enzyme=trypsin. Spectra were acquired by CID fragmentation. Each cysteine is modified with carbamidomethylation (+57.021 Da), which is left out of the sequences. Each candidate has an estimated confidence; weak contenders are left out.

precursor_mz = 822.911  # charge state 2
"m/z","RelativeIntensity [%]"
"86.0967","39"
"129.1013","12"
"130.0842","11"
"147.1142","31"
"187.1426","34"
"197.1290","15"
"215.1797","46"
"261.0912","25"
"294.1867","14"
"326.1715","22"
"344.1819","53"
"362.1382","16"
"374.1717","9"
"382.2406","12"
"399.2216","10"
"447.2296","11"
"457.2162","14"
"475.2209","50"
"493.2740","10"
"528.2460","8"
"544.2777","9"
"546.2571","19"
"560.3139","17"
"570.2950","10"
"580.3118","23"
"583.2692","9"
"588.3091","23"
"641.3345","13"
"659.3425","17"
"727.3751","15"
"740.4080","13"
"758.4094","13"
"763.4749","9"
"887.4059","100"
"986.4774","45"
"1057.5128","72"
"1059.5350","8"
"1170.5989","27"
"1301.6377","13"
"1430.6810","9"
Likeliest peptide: LTEMIAVCFSQAFK
Match probability: 99%
Mods: only the fixed ones
Monoisotopic mass: 1643.8051 Da
Bonds covered: 11 of 13
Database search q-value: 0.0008
Observed mass: 1643.807 Da
Residues the ladder does not order: L1-T2, Q11-A12
Peak annotations: 887.4059 is y7, 1057.5128 is y9, 344.1819 is b3, 475.2209 is b4, 986.4774 is y8, 86.0967 is immonium L/I, 187.1426 is a2, 147.1142 is y1, 1170.5989 is y10, 261.0912 is int EM, 588.3091 is b5, 580.3118 is y5, 326.1715 is b3-H2O, 659.3425 is b6, 560.3139 is a5, 362.1382 is int TEM, 197.1290 is b2-H2O, 727.3751 is y6, 457.2162 is b4-H2O, 294.1867 is y2, 641.3345 is b6-H2O, 758.4094 is b7, 1301.6377 is y11, 740.4080 is b7-H2O, 129.1013 is y1-H2O, 447.2296 is a4, 130.0842 is y1-NH3, 570.2950 is b5-H2O, 493.2740 is y4, 374.1717 is int EMI, 1430.6810 is y12